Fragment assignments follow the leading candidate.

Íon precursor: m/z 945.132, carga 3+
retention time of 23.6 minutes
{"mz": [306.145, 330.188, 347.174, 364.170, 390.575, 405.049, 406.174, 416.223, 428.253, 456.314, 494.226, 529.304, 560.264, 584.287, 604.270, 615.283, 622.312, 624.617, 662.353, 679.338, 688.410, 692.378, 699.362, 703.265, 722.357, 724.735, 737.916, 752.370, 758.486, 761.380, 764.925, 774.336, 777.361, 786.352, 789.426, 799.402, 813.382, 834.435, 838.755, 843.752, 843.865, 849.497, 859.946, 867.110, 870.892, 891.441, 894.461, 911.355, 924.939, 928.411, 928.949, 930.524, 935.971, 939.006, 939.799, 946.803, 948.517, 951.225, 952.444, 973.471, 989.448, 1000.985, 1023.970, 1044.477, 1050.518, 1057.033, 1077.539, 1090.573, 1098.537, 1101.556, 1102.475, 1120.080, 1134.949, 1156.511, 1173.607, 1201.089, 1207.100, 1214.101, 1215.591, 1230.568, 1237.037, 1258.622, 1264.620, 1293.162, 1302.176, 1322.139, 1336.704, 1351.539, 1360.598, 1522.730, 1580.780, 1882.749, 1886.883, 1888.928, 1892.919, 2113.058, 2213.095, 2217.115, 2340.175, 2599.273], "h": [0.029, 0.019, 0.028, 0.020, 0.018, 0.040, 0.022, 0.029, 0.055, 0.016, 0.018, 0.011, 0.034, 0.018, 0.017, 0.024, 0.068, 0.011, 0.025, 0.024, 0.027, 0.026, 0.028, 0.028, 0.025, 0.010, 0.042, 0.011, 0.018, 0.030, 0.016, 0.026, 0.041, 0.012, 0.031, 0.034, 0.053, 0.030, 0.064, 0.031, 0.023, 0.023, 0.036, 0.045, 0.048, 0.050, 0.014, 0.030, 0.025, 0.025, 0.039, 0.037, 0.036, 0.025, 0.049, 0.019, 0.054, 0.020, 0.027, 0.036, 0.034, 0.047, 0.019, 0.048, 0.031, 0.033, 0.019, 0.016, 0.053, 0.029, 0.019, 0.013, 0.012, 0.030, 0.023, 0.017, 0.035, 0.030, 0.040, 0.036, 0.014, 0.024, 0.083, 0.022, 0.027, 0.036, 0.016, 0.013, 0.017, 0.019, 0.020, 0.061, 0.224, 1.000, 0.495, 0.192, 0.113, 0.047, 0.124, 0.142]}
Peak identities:
699.36	y5
1044.48	y8
615.28	y10++
1360.60	y11
1886.88	y16
2113.06	y18
1057.03	y18++
2340.18	y20
1214.10	y21++
1264.62	y22++
2599.27	y23
306.15	b3
494.23	b5
834.44	b8
604.27	b6-H2O
428.25	int. SQVL
Putative IDs:
1. YAATSQVLLPSKDVMQGTDEH[Carbamidomethyl]VVC[Carbamidomethyl]K [30%]
2. YAATSQVLLPSKDVMQGTDEHVVC[Carbamidomethyl]K[Carbamidomethyl] [10%]
The fragments leave the site open.
Precursor neutral mass: 2832.374 Da

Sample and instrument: Source species: Homo sapiens. The peptides result from digestion with trypsin. These spectra were measured on maXis.